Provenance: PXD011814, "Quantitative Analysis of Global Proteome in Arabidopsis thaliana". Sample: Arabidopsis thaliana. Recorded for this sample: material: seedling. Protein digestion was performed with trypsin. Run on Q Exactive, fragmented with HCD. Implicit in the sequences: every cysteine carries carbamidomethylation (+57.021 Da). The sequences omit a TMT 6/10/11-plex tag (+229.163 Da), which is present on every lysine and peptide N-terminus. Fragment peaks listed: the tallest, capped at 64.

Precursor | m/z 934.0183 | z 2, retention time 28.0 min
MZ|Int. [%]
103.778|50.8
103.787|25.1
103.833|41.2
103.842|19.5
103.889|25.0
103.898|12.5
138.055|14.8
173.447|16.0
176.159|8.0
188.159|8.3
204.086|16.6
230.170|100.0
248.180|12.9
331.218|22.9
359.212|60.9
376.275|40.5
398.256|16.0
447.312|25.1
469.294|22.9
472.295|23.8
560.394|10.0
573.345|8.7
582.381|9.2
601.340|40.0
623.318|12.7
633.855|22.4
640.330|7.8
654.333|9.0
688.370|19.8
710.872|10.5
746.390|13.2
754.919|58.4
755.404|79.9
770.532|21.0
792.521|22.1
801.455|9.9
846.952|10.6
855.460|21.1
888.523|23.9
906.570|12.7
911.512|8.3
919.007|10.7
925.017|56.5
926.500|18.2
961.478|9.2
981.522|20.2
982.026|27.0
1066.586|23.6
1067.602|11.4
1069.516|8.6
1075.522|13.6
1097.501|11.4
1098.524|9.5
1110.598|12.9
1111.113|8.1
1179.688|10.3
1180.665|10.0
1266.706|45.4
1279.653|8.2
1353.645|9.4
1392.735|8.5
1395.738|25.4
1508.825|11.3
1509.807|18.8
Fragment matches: no ion series assigned
Potential peptides: none found